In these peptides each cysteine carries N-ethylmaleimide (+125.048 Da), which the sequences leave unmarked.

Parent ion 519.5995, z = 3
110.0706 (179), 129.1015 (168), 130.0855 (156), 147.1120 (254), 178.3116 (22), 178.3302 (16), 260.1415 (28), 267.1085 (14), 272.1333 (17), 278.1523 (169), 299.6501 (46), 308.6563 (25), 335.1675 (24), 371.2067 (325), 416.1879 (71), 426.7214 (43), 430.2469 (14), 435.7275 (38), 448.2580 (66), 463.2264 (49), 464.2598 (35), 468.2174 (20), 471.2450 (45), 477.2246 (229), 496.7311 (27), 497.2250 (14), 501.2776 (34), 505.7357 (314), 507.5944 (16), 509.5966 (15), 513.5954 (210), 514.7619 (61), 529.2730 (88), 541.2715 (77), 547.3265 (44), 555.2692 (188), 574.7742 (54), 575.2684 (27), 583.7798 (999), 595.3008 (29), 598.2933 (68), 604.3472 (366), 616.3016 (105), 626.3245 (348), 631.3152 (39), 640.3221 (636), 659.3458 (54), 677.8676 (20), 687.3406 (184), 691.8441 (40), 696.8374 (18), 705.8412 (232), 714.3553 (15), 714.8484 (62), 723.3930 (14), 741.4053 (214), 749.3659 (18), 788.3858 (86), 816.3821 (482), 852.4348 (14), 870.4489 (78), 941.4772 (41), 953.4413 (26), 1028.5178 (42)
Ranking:
#1 RDGSISAEHGLGVMK	near certain, 99%
Modifications: none
Precursor error: -0.6 ppm
Intensity explained: 72%
Backbone bonds with an ion: 10 of 14
Stretches of unproven order: R1-D2, G3-S4, L11-V13
Explained peaks:
- y1+, 147.1120
- y2+, 278.1523
- y5+, 547.3265
- y6+, 604.3472
- y7+, 741.4053
- y7++, 371.2067
- y8+, 870.4489
- y8++, 435.7275
- y9+, 941.4772
- y9++, 471.2450
- y10+, 1028.5178
- y10++, 514.7619
- b2+, 272.1333
- b4+, 416.1879
- b5+, 529.2730
- b6+, 616.3016
- b6++, 308.6563
- b7+, 687.3406
- b8+, 816.3821
- b9+, 953.4413
- b9++, 477.2246
- b10++, 505.7357
- b13++, 640.3221
- b14++, 705.8412
- y1-H2O+, 129.1015
- y1-NH3+, 130.0855
- y2-H2O+, 260.1415
- y8-H2O+, 852.4348
- y8-H2O++, 426.7214
- y14-H2O++, 691.8441
- b6-H2O+, 598.2933
- b6-H2O++, 299.6501
- b7-H2O++, 335.1675
- b9-H2O++, 468.2174
- b10-H2O++, 496.7311
- b10-NH3++, 497.2250
- b13-H2O++, 631.3152
- b14-H2O++, 696.8374
- a5+, 501.2776
- a7+, 659.3458
- a8+, 788.3858
- prec-H2O+++, 513.5954
- int EH, 267.1085
- imm(H), 110.0706

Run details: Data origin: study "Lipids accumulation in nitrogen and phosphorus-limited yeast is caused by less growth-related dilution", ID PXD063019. Species in the dataset: Yarrowia lipolytica and Rhodotorula toruloides. Sample details: strain: IFO0880; material: cells; method: label-free data-dependent acquisition, Orbitrap Fusion Lumos. The peptides come from proteins digested with trypsin. Fragmented by HCD.